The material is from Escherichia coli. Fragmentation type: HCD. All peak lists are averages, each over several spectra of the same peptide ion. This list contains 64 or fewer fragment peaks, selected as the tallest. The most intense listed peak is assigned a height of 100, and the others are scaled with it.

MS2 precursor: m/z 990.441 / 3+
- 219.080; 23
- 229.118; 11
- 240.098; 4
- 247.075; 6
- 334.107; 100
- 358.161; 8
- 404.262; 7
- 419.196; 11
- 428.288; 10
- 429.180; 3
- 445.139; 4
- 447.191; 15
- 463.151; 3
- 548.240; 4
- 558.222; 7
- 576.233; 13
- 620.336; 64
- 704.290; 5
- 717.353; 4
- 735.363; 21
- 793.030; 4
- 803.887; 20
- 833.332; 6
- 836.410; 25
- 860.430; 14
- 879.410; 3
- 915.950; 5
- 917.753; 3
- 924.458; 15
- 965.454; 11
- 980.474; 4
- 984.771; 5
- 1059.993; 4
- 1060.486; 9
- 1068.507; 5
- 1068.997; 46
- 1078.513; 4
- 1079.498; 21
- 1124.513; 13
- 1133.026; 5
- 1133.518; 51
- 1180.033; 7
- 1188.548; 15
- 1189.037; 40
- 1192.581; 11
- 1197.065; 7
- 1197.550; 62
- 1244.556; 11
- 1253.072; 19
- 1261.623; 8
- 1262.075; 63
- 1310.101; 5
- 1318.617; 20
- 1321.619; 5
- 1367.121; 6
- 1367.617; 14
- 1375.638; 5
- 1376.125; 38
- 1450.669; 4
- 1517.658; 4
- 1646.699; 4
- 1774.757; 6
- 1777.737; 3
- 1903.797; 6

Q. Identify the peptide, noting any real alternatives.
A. SMDLEQEC[+57.0215]EQLREELNETN[+0.9840]SETKR
P(correct): 99%
Close rivals: n/a

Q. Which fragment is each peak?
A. 219.080: b2, 229.118: internal DL, 247.075: internal MD, 334.107: b3, 358.161: internal DLE, 404.262: y3, 419.196: a4, 429.180: b4-H2O, 447.191: b4, 548.240: a5, 558.222: b5-H2O, 576.233: b5, 620.336: y5, 704.290: b6, 717.353: y6-H2O, 735.363: y6, 803.887: y13 2+, 833.332: b7, 836.410: y7, 860.430: y14 2+, 879.410: y21 3+, 915.950: y15-NH3 2+, 917.753: y22 3+, 924.458: y15 2+, 965.454: y8, 980.474: y16-NH3 2+, 984.771: prec-NH3 3+, 1059.993: y17-H2O 2+, 1060.486: y17-NH3 2+, 1068.997: y17 2+, 1079.498: y9, 1124.513: y18-H2O 2+, 1133.518: y18 2+, 1188.548: y19-H2O 2+, 1189.037: y19-NH3 2+, 1192.581: y10, 1197.550: y19 2+, 1253.072: y20-H2O 2+, 1262.075: y20 2+, 1310.101: y21-NH3 2+, 1318.617: y21 2+, 1321.619: y11, 1367.121: y22-H2O 2+, 1367.617: y22-NH3 2+, 1376.125: y22 2+, 1450.669: y12, 1777.737: b14